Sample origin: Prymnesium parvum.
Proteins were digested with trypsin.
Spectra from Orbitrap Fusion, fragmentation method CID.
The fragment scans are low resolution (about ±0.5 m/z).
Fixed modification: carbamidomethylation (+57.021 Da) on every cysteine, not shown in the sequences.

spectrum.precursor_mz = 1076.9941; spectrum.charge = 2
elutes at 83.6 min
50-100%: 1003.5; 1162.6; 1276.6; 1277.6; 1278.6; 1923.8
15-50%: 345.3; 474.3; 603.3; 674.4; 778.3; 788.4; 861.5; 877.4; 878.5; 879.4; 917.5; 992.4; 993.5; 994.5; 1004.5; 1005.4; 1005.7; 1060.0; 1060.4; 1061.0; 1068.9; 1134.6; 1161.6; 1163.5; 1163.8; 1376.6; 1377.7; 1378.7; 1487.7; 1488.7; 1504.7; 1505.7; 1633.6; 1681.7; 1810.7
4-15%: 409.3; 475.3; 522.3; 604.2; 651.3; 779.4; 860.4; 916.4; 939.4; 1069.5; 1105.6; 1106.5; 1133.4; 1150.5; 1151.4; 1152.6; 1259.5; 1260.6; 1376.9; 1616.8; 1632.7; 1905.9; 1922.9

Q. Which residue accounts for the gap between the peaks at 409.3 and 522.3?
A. The interval measures 113.0 and matches leucine or isoleucine (L/I), residue mass 113.1.

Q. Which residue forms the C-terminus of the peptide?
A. Arginine (R)

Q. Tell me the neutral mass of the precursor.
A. Neutral mass: 2151.974 Da; formula: (m/z − 1.00728) × 2.

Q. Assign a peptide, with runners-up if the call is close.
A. YNMLQQVDGTSQNAEEIGR (firm, 99%)

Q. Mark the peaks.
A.
ion	m/z
y_3	345.3
y_4	474.3
y_5	603.3
y_6	674.4
y_7	788.4
y_8	916.4
y_9	1003.5
y_11	1161.6
y_12	1276.6
b_3	409.3
b_4	522.3
b_6	778.3
b_7	877.4
b_8	992.4
b_10	1150.5
y_12-NH3	1259.5
b_7-NH3	860.4
y_5 isotope	604.2
b_6 isotope	779.4
y_9 isotope	1004.5
y_12-NH3 isotope	1260.6

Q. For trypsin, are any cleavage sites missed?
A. Missed sites: 0.

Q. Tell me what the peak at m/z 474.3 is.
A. The peak at m/z 474.3 comes from y_4, that is, the last 4 residues (EIGR), charge 1+.

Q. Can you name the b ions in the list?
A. b3, b4, b6, b7, b8 and b10.

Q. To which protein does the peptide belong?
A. Mitochondrial-processing peptidase subunit beta (AB1Y20_022992, A0AB34JEX8), residues 378 to 396.